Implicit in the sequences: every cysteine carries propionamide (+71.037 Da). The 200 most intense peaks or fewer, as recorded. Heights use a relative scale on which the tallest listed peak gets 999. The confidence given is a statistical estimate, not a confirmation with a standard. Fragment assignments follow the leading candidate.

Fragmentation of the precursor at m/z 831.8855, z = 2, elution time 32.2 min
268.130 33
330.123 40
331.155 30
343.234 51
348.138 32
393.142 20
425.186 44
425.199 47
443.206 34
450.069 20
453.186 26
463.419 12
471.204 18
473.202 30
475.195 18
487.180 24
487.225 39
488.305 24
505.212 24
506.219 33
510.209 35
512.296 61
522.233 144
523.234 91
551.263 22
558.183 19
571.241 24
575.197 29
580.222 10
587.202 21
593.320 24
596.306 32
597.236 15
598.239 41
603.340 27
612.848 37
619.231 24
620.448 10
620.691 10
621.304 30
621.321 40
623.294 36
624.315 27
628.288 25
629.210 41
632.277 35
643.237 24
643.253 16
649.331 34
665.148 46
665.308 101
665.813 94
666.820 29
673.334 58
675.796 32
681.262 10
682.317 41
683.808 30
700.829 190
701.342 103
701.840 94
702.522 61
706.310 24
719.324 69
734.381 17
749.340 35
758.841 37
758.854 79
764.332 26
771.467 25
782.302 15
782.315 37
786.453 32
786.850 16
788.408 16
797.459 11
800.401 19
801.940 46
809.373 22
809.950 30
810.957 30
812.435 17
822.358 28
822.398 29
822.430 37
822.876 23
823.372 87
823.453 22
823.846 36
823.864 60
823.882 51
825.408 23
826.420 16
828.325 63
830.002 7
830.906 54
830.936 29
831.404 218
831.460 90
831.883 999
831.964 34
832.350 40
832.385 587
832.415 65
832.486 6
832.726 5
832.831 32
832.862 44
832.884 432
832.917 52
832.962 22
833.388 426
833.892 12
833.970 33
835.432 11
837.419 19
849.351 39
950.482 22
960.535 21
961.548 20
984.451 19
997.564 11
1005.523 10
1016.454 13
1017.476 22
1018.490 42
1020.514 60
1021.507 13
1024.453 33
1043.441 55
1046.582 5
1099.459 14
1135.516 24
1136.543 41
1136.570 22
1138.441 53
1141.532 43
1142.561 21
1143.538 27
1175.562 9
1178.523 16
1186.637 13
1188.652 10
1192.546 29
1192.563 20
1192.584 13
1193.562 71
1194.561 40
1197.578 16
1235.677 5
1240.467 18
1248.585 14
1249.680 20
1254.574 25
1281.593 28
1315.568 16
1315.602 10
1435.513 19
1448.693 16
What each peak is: 522.233 -> y4, 621.304 -> y5, 734.381 -> y6, 835.432 -> y7, 1020.514 -> y9, 1192.563 -> y11, 665.308 -> y12²⁺, 700.829 -> y13²⁺, 471.204 -> b4, 643.237 -> b6, 828.325 -> b8, 1141.532 -> b11, 1315.568 -> b12, 758.841 -> b14²⁺, 331.155 -> y3-NH3, 505.212 -> y4-NH3, 749.340 -> y14-H2O²⁺, 453.186 -> b4-H2O, 510.209 -> b5-H2O, 1024.453 -> b10-H2O, 706.310 -> b13-H2O²⁺, 443.206 -> a4, 822.876 -> prec-H2O²⁺, 823.372 -> prec-NH3²⁺, 831.883 -> prec²⁺, 475.195 -> VCNS internal, 523.234 -> y4+i, 665.813 -> y12²⁺+i, 832.385 -> prec²⁺+i
Top hit: FN[Deamidated]AHGDANTIVCNSK [0.98]
Modified residues: deamidation on N2 | Precursor mass error: +5.8 ppm | Bonds covered: 10 of 14 | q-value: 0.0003 | Protein match: Galectin-1 (LGALS1, P09382) | Protein positions: 50-64 | Protein's organism: Homo sapiens | Neutral mass: 1661.756 Da

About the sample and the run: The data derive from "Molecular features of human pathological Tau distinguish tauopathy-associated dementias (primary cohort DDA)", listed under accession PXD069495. Species: Homo sapiens. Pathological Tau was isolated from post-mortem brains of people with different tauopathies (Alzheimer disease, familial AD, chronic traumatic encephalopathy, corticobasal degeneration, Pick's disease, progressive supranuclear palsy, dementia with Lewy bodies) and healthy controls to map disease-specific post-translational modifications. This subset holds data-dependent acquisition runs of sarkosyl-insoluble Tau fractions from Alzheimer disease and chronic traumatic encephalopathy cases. Sample conditions: material: cerebral cortex; clinical group: Alzheimer disease; extract: sarkosyl-insoluble fraction. Proteolytic enzyme: trypsin. Spectra were acquired on timsTOF Pro.